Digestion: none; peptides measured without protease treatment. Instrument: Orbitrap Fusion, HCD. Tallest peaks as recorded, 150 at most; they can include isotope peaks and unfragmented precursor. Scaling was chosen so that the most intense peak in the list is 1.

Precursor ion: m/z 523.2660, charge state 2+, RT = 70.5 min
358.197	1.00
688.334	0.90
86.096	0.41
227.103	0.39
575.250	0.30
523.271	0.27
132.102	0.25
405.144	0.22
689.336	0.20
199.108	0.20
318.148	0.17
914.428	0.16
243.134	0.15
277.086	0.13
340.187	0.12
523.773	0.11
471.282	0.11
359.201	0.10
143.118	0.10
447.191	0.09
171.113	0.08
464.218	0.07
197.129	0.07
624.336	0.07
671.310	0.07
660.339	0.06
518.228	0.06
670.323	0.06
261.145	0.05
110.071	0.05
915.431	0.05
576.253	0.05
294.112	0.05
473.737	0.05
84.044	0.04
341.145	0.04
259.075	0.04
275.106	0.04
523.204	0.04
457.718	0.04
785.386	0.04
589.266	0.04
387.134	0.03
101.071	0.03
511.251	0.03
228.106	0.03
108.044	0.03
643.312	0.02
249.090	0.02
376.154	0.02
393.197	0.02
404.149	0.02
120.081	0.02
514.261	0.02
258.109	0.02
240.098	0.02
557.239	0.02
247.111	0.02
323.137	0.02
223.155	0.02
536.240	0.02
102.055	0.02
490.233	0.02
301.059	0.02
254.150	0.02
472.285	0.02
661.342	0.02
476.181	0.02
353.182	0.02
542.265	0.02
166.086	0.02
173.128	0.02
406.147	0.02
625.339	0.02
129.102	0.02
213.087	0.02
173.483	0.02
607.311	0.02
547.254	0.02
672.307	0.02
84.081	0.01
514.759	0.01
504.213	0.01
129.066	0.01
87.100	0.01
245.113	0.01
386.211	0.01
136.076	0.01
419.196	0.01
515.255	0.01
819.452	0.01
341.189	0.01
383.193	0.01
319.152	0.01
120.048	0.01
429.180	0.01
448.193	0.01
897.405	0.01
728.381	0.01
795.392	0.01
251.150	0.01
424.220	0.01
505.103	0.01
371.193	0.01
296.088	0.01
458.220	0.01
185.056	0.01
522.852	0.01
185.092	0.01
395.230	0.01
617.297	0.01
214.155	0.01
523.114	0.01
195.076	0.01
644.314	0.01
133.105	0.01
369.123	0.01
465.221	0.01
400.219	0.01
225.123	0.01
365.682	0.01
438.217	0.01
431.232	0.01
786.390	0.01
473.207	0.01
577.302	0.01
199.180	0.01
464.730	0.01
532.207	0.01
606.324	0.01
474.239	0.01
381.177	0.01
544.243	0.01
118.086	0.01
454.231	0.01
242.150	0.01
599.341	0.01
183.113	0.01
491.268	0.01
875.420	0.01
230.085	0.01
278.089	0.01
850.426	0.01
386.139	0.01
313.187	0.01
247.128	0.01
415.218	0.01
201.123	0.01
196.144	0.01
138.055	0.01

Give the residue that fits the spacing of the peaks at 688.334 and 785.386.
Observed 97.052, residue mass 97.053, matched to proline (P).

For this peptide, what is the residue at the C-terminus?
That is leucine or isoleucine (L/I).

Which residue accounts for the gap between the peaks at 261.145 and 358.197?
Gap: 97.052 | Match: proline (P) | Residue mass: 97.053

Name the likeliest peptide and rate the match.
AVM[Oxidation]EQIPEI (confidence 99%)

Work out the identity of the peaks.
| m/z | ion |
|---|---|
| 358.197 | y3 |
| 688.334 | b6 |
| 86.096 | imm L/I |
| 227.103 | internal PE |
| 575.250 | b5 |
| 132.102 | y1 |
| 405.144 | internal M[Oxidation]EQ |
| 689.336 | b6 13C |
| 199.108 | internal PE-CO |
| 318.148 | b3 |
| 914.428 | b8 |
| 243.134 | y2-H2O |
| 277.086 | internal M[Oxidation]E |
| 340.187 | y3-H2O |
| 471.282 | y4 |
| 359.201 | y3 13C |
| 143.118 | a2 |
| 447.191 | b4 |
| 171.113 | b2 |
| 624.336 | b6-CH4SO |
| 671.310 | b6-NH3 |
| 660.339 | a6 |
| 518.228 | internal M[Oxidation]EQI |
| 670.323 | b6-H2O |
| 261.145 | y2 |
| 915.431 | b8 13C |
| 576.253 | b5 13C |
| 84.044 | imm E-H2O |
| 259.075 | internal M[Oxidation]E-H2O |
| 785.386 | b7 |
| 387.134 | internal M[Oxidation]EQ-H2O |
| 101.071 | imm Q |
| 511.251 | b5-CH4SO |
| 228.106 | internal PE 13C |
| 249.090 | internal M[Oxidation]E-CO |
| 376.154 | internal VM[Oxidation]E |
| 514.261 | precursor-H2O++ |
| 258.109 | internal EQ |
| 240.098 | internal EQ-H2O |
| 557.239 | b5-H2O |
| 247.111 | internal VM[Oxidation] |
| 102.055 | imm E |
| 254.150 | b3-CH4SO |
| 472.285 | y4 13C |
| 661.342 | a6 13C |
| 353.182 | internal EQI-H2O |
| 406.147 | internal M[Oxidation]EQ 13C |
| 625.339 | b6-CH4SO 13C |
| 547.254 | a5 |
| 672.307 | b6-NH3 13C |
| 514.759 | precursor-H2O++ 13C |
| 504.213 | internal VM[Oxidation]EQ |
| 87.100 | imm L/I 13C |
| 419.196 | a4 |
| 341.189 | y3-H2O 13C |
| 383.193 | b4-CH4SO |
| 319.152 | b3 13C |
| 429.180 | b4-H2O |
| 448.193 | b4 13C |
| 897.405 | b8-NH3 |
| 728.381 | y6 |
| 371.193 | internal EQI |
| 214.155 | internal QI-CO |
| 133.105 | y1 13C |
| 786.390 | b7 13C |
| 242.150 | internal QI |
| 599.341 | y5 |
| 491.268 | precursor-CH4SO++ |
| 875.420 | y7 |
| 278.089 | internal M[Oxidation]E 13C |
| 850.426 | b8-CH4SO |